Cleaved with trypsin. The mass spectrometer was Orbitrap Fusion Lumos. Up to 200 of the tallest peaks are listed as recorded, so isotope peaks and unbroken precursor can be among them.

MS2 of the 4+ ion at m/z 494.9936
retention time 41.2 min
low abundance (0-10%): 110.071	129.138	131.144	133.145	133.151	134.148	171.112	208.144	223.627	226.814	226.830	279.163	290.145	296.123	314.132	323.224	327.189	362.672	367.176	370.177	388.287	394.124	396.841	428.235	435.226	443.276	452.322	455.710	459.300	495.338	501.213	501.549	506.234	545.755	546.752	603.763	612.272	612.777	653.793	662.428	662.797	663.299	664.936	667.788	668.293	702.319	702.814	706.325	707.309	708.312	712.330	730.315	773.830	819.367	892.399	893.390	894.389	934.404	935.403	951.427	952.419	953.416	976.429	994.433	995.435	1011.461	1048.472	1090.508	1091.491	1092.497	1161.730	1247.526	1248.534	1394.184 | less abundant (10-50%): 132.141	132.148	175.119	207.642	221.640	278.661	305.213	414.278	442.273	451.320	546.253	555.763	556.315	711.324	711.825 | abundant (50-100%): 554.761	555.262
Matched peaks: 175.119 -> y1+ +R; 290.145 -> y2+ +D; 223.627 -> y3++ +R; 362.672 -> y5++ +YD; 455.710 -> y6++ +W; 1011.461 -> y7+ +T; 506.234 -> y7++; 554.761 -> y8++ +P; 370.177 -> y8+++; 612.272 -> y9++ +D; 662.797 -> y10++ +T; 711.324 -> y11++ +P; 442.273 -> b1+ +(tmtpro)-H; 221.640 -> b1++; 556.315 -> b2+ +N; 278.661 -> b2++; 327.189 -> b3++ +P; 435.226 -> b5++ +TD; 428.235 -> y3-H2O+; 706.325 -> y5-H2O+; 707.309 -> y5-NH3+; 892.399 -> y6-H2O+; 893.390 -> y6-NH3+; 994.433 -> y7-NH3+; 1090.508 -> y8-H2O+; 1091.491 -> y8-NH3+; 545.755 -> y8-H2O++; 546.253 -> y8-NH3++; 603.763 -> y9-NH3++; 653.793 -> y10-H2O++; 702.319 -> y11-H2O++; 702.814 -> y11-NH3++; 414.278 -> a1+; 296.123 -> int. PTD-H2O; 314.132 -> int. PTD; 110.071 -> imm. H; 305.213 -> whole tag; 129.138 -> tag reporter; 131.144 -> tag reporter; 132.141 -> tag reporter; 132.148 -> tag reporter; 133.145 -> tag reporter; 133.151 -> tag reporter; 134.148 -> tag reporter; 279.163 -> b2++ 13C; 443.276 -> b1+ 13C; 546.752 -> y8-NH3++ 13C; 555.262 -> y8++ 13C; 555.763 -> y8++ 13C2; 612.777 -> y9++ 13C; 663.299 -> y10++ 13C; 708.312 -> y5-NH3+ 13C; 711.825 -> y11++ 13C; 712.330 -> y11++ 13C2; 894.389 -> y6-NH3+ 13C; 995.435 -> y7-NH3+ 13C; 1092.497 -> y8-NH3+ 13C
Top candidate: (tmtpro)-HNPTDPTWYDRDR 0.99
Modified residues: a TMTpro tag on the N-terminus; Mass error: -0.4 ppm; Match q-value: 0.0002; Precursor neutral mass: 1975.945 Da